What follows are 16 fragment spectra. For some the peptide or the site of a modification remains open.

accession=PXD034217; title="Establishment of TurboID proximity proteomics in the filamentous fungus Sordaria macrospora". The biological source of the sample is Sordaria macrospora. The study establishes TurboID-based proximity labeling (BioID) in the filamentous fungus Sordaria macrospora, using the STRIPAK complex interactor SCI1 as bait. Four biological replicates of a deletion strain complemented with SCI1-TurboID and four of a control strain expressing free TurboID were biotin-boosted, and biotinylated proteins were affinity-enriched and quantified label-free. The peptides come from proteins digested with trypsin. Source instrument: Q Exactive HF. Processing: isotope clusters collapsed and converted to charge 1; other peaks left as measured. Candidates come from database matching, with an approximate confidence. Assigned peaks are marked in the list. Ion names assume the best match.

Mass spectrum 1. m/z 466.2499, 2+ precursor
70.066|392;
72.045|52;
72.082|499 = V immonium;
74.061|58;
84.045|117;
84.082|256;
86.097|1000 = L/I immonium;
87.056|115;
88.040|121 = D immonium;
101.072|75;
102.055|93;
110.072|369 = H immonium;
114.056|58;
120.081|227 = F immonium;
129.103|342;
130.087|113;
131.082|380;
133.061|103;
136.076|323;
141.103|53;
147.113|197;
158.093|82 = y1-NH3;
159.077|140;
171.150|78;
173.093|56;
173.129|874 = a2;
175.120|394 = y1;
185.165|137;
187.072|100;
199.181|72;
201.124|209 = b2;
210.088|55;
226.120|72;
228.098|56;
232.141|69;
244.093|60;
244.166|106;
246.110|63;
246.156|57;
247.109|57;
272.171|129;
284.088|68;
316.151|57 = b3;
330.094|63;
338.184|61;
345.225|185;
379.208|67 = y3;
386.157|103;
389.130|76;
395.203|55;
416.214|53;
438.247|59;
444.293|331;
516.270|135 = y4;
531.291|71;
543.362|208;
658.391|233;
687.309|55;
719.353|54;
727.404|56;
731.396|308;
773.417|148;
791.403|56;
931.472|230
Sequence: SLDVHGFR selected as M+1, probability 55%

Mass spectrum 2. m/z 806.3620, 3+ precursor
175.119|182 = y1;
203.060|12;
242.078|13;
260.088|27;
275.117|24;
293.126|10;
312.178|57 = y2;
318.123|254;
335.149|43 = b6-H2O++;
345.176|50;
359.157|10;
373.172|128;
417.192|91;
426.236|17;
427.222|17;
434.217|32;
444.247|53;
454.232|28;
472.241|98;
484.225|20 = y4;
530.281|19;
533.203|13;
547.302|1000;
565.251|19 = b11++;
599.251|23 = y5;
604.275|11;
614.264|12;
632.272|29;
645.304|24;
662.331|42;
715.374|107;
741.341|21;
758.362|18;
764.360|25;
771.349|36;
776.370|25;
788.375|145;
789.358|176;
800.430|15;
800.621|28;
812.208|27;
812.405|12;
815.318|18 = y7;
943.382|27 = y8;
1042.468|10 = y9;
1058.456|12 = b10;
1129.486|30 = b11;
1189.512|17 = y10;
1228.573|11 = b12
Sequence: YITGHDAEGNAVFVQTDN(deam)GDHR, probability 90%
Molecular formula: C102H149N31O38; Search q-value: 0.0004

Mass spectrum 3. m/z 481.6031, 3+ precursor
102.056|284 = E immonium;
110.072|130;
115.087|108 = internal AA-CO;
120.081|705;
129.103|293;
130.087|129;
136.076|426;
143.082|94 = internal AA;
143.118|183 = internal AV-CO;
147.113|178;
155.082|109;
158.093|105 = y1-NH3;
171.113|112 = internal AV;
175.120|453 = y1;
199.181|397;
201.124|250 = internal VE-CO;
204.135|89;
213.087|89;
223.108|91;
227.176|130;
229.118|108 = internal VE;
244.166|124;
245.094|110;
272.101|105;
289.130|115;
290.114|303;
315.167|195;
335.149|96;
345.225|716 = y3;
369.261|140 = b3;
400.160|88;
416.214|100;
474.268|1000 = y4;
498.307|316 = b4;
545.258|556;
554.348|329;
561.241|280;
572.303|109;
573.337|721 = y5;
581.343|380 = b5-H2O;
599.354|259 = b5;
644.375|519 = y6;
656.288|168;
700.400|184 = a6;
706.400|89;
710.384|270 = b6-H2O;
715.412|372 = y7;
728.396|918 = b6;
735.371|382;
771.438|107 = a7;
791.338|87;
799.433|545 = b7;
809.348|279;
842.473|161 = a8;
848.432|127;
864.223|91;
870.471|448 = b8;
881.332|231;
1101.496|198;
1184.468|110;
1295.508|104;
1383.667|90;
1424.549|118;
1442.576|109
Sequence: RVLETEAAVEGLR, probability 99%
Molecular formula: C61H107N19O21; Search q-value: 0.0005; Protein's organism: Sordaria macrospora; Peptide ends: one end was not made by the enzyme

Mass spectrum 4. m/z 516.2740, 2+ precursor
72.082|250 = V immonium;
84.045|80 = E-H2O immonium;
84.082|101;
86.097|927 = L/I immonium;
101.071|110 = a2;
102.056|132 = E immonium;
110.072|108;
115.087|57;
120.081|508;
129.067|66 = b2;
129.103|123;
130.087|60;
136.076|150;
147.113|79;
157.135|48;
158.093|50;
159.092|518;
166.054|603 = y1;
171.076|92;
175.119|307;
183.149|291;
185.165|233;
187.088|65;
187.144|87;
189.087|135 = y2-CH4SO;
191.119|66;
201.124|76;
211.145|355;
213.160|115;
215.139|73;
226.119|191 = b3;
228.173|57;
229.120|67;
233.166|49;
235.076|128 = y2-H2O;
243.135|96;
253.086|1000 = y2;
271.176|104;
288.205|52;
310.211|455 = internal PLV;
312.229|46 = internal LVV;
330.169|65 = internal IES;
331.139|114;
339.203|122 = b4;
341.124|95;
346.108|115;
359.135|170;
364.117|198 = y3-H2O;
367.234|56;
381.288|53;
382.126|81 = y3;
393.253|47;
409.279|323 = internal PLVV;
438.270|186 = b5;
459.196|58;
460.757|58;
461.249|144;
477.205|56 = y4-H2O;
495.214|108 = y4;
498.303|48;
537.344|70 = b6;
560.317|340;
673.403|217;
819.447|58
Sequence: GAPLVVIESM(ox), probability 99%
Molecular formula: C45H78N10O15S; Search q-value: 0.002; Protein's organism: Sordaria macrospora; Peptide ends: one end was not made by the enzyme

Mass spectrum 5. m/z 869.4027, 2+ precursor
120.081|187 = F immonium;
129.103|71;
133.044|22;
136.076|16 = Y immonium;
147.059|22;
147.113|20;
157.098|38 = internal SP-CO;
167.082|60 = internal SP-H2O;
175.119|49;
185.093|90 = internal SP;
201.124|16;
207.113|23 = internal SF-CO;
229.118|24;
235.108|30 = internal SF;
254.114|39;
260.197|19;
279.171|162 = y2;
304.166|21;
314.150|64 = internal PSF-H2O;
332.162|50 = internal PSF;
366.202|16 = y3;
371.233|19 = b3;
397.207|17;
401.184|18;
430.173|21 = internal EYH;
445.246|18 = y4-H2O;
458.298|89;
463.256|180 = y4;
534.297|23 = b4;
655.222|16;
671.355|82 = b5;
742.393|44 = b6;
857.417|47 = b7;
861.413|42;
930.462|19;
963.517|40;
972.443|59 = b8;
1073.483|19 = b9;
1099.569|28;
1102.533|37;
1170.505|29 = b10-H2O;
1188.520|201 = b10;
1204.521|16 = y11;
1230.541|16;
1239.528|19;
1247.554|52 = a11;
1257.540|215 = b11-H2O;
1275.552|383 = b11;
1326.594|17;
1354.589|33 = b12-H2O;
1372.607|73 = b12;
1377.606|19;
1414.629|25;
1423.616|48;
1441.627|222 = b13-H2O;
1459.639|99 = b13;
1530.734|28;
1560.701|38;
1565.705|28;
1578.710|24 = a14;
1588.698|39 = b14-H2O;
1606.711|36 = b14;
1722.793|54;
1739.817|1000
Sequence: KIEYHADDTDSPSFL, probability 99%
Molecular formula: C77H112N18O28; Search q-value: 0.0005; Protein's organism: Sordaria macrospora; Peptide ends: one end was not made by the enzyme

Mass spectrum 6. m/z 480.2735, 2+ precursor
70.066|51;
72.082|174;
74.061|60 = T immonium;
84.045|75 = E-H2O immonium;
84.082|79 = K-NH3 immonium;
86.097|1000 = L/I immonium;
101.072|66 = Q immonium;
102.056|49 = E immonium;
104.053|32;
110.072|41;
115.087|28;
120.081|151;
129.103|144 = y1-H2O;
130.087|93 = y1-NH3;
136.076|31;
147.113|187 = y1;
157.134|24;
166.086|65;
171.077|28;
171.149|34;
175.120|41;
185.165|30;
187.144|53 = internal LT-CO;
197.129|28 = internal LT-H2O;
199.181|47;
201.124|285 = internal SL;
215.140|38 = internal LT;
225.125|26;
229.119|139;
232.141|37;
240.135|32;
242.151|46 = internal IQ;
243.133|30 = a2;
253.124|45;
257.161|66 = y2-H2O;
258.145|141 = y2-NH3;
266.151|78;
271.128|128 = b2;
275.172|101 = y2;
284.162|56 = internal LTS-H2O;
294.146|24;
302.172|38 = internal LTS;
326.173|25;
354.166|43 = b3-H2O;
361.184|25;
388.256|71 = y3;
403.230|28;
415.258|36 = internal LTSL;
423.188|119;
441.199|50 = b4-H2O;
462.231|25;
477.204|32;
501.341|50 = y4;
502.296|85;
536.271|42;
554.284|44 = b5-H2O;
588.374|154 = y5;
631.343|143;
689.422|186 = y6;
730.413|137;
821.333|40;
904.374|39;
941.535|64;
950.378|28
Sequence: (fo)-ELTSLIQK, probability 80%

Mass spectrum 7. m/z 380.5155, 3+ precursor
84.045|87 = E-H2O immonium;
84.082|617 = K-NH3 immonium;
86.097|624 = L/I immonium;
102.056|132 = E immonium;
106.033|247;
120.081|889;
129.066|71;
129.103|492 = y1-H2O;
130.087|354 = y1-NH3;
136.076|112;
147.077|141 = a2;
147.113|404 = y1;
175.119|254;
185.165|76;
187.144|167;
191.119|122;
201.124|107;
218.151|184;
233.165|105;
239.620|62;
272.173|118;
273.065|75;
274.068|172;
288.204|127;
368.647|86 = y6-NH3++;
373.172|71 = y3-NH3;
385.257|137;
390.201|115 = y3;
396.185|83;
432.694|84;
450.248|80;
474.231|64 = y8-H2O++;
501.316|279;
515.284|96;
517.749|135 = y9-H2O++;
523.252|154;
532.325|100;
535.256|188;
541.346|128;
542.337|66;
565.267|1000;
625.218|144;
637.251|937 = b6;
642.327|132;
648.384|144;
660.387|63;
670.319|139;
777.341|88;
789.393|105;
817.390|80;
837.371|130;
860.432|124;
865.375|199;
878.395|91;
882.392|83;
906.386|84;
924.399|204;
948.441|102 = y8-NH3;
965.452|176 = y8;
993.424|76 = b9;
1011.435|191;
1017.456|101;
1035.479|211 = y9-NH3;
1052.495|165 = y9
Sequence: SSVIPDLNEK with a potassium ion in place of a proton (+37.956 Da); the site is not settled, probability 50%

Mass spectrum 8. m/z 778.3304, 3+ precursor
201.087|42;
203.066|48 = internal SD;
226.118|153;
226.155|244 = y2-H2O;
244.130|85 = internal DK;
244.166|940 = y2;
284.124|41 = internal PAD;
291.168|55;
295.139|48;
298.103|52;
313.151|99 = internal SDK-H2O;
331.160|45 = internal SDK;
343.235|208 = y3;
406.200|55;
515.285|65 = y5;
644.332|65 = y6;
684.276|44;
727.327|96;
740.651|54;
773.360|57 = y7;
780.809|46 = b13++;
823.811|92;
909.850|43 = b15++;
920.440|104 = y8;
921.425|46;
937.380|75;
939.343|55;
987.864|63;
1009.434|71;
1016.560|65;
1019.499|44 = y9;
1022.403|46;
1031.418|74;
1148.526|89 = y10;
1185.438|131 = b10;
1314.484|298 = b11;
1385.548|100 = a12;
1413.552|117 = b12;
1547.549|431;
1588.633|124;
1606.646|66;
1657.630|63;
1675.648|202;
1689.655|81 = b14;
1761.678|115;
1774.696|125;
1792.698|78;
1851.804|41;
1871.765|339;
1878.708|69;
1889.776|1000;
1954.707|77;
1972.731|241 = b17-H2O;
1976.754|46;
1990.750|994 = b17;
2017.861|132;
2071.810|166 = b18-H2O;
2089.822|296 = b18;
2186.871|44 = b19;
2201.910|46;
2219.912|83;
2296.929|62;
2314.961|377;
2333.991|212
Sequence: ASDKPADQY(ph)EEVFEEGDVPK, probability 80% / AS(ph)DKPADQYEEVFEEGDVPK, probability 10%
Same sequence; the site is what is uncertain.
Protein's organism: Sordaria macrospora

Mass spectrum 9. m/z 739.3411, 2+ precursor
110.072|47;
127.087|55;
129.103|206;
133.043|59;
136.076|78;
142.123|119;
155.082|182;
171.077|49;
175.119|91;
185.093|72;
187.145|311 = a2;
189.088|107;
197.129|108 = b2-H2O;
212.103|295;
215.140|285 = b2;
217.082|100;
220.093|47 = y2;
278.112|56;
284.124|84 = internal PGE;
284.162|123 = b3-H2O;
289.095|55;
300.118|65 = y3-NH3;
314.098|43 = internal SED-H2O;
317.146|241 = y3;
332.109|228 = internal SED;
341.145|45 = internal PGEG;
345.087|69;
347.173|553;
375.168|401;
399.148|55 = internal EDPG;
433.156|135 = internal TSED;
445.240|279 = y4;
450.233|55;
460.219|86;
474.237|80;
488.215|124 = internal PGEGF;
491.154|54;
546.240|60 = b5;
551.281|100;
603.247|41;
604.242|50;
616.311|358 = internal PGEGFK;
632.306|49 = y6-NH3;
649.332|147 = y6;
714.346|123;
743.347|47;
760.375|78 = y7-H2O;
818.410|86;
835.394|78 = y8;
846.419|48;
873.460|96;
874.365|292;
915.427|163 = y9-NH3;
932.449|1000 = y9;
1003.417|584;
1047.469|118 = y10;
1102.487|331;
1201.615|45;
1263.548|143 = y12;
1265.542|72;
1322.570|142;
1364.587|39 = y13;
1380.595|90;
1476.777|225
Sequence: ITSEDPGEGFKPSN, probability 99%
Molecular formula: C63H96N16O25; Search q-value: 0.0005; Protein's organism: Sordaria macrospora; Peptide ends: one end was not made by the enzyme

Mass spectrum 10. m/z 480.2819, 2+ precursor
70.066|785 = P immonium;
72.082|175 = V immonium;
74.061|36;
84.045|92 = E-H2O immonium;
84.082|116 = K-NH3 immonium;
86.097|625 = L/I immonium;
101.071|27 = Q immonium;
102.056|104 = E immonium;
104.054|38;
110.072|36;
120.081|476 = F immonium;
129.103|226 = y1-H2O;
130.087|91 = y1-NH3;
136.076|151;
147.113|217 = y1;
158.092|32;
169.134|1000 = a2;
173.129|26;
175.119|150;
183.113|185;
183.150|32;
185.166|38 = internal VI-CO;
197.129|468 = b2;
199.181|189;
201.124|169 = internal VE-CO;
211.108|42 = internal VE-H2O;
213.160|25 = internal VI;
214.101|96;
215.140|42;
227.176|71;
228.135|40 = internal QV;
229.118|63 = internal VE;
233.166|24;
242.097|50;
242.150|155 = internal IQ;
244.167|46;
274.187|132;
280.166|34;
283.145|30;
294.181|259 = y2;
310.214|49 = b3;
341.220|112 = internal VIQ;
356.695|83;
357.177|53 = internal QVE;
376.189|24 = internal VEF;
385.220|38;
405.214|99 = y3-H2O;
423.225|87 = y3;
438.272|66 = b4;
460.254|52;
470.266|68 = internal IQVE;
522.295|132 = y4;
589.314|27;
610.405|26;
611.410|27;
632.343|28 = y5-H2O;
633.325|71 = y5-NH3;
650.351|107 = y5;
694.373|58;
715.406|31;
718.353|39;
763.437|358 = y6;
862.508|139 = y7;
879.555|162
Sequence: PVIQVEFK, probability 99%
Molecular formula: C46H74N10O12; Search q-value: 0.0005; Protein's organism: Sordaria macrospora

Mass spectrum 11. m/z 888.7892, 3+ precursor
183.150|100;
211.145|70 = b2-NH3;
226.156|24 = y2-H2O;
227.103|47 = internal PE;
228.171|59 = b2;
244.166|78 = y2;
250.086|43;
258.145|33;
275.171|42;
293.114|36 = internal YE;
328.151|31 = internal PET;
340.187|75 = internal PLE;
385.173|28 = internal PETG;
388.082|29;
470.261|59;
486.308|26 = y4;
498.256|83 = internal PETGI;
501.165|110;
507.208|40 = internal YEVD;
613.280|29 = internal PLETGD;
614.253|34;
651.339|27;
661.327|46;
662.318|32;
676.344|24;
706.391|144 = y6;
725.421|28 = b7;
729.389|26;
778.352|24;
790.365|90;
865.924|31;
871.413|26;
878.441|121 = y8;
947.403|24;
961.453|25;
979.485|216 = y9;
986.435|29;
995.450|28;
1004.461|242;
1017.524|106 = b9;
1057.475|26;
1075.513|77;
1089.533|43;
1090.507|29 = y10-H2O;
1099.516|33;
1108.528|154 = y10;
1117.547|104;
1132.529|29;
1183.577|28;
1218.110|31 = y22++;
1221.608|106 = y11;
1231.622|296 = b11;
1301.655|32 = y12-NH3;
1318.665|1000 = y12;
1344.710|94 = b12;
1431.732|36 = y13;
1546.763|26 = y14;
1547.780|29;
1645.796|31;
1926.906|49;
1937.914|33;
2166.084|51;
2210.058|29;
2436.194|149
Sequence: VKPETGIYEVDIPLETGDGYNKPK selected as M+2, probability 99%
Molecular formula: C120H188N28O40; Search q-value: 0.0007; Protein's organism: Sordaria macrospora

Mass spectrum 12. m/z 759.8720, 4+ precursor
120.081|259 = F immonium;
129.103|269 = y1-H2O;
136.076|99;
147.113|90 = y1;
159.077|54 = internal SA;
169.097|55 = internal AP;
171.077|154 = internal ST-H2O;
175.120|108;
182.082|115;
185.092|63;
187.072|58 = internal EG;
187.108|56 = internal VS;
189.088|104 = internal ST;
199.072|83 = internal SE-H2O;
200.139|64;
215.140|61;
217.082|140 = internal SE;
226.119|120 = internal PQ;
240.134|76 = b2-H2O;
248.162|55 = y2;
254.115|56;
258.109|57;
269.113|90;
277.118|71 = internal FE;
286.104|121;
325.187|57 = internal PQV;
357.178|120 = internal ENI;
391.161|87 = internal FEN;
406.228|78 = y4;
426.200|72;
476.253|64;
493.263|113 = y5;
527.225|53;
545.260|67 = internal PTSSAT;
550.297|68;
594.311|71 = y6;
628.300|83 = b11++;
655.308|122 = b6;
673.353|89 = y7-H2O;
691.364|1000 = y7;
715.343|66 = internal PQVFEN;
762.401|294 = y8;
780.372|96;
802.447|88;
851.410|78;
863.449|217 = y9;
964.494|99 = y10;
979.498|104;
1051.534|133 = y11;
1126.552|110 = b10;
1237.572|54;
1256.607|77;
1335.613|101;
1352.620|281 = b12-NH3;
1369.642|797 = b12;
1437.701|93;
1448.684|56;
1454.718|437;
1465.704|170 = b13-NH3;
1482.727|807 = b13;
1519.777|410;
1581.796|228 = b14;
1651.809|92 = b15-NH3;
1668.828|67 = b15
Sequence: KEGD(-h2o)DKPQVFENIVSESTSTTAPTSSATK, probability 35% / KEGDD(-h2o)KPQVFENIVSESTSTTAPTSSATK, probability 35% / KE(-h2o)GDDKPQVFENIVSESTSTTAPTSSATK, probability 15%
Same sequence; the site is what is uncertain.
Protein's organism: Sordaria macrospora

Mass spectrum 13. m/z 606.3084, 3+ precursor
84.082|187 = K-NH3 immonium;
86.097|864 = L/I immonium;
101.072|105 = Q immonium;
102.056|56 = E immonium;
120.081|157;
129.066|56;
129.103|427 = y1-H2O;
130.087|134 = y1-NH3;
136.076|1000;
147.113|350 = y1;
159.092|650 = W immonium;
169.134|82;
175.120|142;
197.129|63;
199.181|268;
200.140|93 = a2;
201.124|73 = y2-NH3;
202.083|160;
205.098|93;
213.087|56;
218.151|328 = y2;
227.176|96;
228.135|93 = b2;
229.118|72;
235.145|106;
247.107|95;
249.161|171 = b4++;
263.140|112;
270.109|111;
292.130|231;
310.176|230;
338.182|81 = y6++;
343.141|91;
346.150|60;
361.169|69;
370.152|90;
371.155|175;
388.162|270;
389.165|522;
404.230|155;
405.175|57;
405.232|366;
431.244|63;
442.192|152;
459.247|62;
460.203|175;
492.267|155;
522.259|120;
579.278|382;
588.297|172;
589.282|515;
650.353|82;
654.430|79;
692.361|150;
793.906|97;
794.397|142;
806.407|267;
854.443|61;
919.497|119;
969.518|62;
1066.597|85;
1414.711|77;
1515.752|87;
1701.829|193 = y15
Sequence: NLLREQNESGEAWAAK selected as M+1, probability 65%

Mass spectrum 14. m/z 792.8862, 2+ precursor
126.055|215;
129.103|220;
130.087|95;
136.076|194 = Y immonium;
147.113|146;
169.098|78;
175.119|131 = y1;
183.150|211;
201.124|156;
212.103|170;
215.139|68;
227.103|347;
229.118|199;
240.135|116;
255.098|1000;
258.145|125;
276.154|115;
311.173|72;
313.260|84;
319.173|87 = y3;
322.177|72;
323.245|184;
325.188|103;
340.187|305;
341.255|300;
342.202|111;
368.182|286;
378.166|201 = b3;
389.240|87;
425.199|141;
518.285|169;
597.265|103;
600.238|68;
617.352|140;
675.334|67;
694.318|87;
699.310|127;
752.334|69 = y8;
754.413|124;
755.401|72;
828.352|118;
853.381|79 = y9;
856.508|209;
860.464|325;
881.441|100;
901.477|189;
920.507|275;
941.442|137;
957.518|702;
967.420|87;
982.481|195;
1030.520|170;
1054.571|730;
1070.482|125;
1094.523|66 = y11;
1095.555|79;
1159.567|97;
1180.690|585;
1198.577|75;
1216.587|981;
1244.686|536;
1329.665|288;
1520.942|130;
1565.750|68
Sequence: DVYIIQTGFGGN(deam)GSR, probability 60%

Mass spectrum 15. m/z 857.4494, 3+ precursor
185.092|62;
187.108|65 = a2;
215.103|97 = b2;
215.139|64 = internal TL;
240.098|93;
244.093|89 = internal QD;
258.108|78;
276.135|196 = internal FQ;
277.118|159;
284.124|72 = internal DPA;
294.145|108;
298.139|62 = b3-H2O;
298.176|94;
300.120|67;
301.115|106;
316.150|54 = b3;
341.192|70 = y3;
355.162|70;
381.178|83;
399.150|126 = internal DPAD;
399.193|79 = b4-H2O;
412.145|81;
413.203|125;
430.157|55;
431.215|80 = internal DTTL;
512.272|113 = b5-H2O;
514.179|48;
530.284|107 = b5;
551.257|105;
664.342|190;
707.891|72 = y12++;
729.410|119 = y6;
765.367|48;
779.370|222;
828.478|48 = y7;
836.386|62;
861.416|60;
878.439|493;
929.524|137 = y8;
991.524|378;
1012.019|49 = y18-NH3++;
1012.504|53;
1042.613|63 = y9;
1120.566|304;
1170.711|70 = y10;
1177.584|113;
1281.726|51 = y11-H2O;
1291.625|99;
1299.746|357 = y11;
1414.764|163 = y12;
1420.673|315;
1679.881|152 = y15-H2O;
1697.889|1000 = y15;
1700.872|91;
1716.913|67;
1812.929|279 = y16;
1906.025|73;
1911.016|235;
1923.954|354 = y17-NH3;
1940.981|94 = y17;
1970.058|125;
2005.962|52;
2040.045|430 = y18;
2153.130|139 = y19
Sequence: VDTTLVQDPADN(deam)EKLTVFQLGHK selected as M+1, probability 90%
Molecular formula: C113H181N29O39; Protein's organism: Sordaria macrospora

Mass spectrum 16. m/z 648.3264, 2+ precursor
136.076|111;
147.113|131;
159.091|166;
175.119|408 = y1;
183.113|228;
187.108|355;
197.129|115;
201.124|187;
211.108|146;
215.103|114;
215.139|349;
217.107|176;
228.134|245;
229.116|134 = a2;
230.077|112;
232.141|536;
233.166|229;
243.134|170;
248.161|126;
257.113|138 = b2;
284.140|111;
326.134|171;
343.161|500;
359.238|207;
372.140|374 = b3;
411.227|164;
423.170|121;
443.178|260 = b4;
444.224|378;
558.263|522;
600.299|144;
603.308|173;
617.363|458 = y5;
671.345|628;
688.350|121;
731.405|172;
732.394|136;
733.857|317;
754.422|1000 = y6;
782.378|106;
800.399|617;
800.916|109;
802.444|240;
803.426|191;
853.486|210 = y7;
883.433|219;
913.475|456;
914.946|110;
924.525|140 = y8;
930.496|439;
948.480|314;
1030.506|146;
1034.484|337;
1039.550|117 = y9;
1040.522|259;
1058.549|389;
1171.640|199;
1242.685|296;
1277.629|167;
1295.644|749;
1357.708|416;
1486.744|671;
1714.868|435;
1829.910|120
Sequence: (fo)-DLDAVHSLLER, probability 60%